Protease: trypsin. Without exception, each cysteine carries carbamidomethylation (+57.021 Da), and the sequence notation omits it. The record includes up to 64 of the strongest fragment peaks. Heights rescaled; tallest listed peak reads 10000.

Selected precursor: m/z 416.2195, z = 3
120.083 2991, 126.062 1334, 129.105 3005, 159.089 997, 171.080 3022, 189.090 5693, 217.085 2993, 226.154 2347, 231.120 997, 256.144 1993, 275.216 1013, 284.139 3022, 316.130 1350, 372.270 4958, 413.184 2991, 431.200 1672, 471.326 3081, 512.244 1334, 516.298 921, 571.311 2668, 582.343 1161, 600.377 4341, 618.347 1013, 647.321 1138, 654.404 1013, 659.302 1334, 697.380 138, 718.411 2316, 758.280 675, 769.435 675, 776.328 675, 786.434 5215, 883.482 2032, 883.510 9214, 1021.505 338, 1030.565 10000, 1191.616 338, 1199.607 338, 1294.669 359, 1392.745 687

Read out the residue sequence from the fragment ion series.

With a charge of 3+, the precursor at m/z 416.2195 amounts to 1245.637 Da as a neutral molecule.

In the y series, reading runs from the C-terminus and begins at water plus a proton (19.018):
y2 275.216: +256.198 = a mass that would fit K + K
y3 372.270: +97.054 = P
y4 471.326: +99.056 = V
y5 600.377: +129.051 = E
y7 883.510: +283.133 = tentatively P + W, order unknown
y8 1030.565: +147.055 = F
Last y -> MH+ (whole peptide): 216.08 = tentatively D + T, or E + S, order unknown

b ions read from the N-terminal end; the starting point is a proton (1.007):
b2 217.085: +216.078 = tentatively D + T, or E + S, order unknown
b(n) 776.328: +559.243 = residues not identified by this step

Together the steps give [216.078 Da]F[283.133 Da]EVP[256.198 Da], with each open stretch written as its mass.

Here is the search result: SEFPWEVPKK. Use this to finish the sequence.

216.078: SE, 216.075 by calculation
283.133: PW, 283.132 by calculation
256.198: KK, 256.190 by calculation
The peptide's calculated mass is 1245.639 Da.

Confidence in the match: 99%
Explained peaks: 120.083: Imm-F | 129.105: y1-H2O | 159.089: Imm-W | 189.090: a2 | 217.085: b2 | 226.154: int(PK) | 256.144: int(PW-CO) | 275.216: y2 | 284.139: int(PW) | 316.130: int(WE) | 372.270: y3 | 413.184: int(PWE) | 471.326: y4 | 571.311: y9-H2O^2 | 582.343: y5-H2O | 600.377: y5 | 769.435: y6-NH3 | 776.328: b6 | 786.434: y6 | 883.510: y7 | 1030.565: y8